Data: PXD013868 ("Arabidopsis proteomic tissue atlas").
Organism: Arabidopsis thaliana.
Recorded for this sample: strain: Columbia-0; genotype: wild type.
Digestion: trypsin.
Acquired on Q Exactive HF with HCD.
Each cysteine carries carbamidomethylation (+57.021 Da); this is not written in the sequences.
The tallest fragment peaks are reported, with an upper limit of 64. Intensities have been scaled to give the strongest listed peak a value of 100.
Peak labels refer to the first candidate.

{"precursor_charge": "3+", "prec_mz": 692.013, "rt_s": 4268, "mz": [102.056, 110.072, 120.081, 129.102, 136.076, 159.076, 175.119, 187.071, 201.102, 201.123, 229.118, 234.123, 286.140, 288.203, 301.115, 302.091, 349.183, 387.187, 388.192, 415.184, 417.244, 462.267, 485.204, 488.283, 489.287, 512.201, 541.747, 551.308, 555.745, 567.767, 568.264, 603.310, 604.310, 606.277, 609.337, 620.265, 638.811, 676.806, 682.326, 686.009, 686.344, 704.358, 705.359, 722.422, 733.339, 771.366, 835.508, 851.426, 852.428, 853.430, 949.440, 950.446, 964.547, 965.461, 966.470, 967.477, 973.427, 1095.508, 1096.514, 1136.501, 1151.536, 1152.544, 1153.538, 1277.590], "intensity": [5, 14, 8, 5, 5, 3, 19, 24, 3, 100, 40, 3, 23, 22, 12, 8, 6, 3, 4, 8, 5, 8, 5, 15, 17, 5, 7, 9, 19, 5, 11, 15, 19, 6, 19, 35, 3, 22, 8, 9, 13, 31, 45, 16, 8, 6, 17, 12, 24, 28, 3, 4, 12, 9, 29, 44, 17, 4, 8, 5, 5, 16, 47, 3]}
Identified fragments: 175.119 y1 +R; 349.183 y3 +SS; 462.267 y4 +I; 609.337 y5 +F; 722.422 y6 +L; 835.508 y7 +L; 964.547 y8 +E; 551.308 y9 2+ +H; 771.366 b6; 973.427 b8 +SD; 555.745 b9 2+ +H; 620.265 b10 2+ +E; 676.806 b11 2+ +L; 950.446 b16 2+; 686.009 precursor-H2O 3+; 686.344 precursor-NH3 3+; 102.056 Imm-E; 110.072 Imm-H; 120.081 Imm-F
Suggested sequence: REELNESDHELLFISSR
Match confidence: near certain
Alternatives: none close
Calculated monoisotopic mass: 2073.0127 Da
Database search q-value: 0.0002
Observed mass: 2073.017 Da
Residues the ladder does not order: R1-E6, S7-D8